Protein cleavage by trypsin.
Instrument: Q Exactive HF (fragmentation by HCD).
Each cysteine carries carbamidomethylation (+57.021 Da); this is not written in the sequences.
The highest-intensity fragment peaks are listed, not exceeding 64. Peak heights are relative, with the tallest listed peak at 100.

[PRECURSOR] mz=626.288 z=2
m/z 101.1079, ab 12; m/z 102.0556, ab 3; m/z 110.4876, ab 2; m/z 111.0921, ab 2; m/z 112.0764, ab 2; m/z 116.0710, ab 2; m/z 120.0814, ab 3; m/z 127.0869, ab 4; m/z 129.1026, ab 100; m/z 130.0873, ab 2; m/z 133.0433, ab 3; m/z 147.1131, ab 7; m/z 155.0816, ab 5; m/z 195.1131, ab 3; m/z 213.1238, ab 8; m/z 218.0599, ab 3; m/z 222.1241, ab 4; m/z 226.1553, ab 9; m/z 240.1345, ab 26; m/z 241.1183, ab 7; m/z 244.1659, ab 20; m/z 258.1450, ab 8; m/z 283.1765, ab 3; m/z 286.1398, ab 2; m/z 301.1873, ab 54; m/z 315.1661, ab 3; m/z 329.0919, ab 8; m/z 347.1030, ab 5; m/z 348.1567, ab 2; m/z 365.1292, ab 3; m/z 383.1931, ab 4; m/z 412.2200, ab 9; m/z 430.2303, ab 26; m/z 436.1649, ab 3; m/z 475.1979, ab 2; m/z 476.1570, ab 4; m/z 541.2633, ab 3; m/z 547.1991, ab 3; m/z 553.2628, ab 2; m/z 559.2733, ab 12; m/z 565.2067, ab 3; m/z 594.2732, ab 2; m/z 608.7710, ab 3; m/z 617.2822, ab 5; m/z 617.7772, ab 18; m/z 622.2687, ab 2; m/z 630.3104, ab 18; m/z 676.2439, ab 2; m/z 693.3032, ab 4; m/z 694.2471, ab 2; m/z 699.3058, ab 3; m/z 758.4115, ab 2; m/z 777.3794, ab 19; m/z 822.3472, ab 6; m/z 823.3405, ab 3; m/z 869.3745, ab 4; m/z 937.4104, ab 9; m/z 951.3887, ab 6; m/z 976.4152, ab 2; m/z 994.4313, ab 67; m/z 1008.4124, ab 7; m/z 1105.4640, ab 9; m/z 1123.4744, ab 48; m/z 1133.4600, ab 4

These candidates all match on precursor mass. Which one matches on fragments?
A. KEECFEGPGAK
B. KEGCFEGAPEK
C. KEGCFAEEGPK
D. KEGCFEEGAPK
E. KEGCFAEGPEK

Selected: C, KEGCFAEEGPK. Tally of matched b and y ions: 6 for A, 12 for B, 19 for C, 13 for D and 16 for E.

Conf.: 99%
Labelled peaks:
* 101.1079 = a1
* 102.0556 = Imm-E
* 120.0814 = Imm-F
* 127.0869 = internal GP-CO
* 129.1026 = y1-H2O
* 130.0873 = y1-NH3
* 133.0433 = Imm-C(cam)
* 147.1131 = y1
* 155.0816 = internal GP
* 218.0599 = internal GC
* 226.1553 = y2-H2O
* 240.1345 = b2-H2O
* 241.1183 = b2-NH3
* 244.1659 = y2
* 258.1450 = b2
* 283.1765 = y3-H2O
* 301.1873 = y3
* 315.1661 = b3
* 329.0919 = internal EGC-H2O
* 347.1030 = internal EGC
* 348.1567 = internal FAE
* 365.1292 = internal GCF
* 412.2200 = y4-H2O
* 430.2303 = y4
* 436.1649 = internal GCFA
* 475.1979 = b4
* 541.2633 = y5-H2O
* 559.2733 = y5
* 594.2732 = a5
* 617.2822 = parent-H2O^2
* 617.7772 = parent-NH3^2
* 622.2687 = b5
* 630.3104 = y6
* 693.3032 = b6
* 777.3794 = y7
* 822.3472 = b7
* 937.4104 = y8
* 951.3887 = b8
* 976.4152 = y9-H2O
* 994.4313 = y9
* 1008.4124 = b9
* 1105.4640 = b10
* 1123.4744 = y10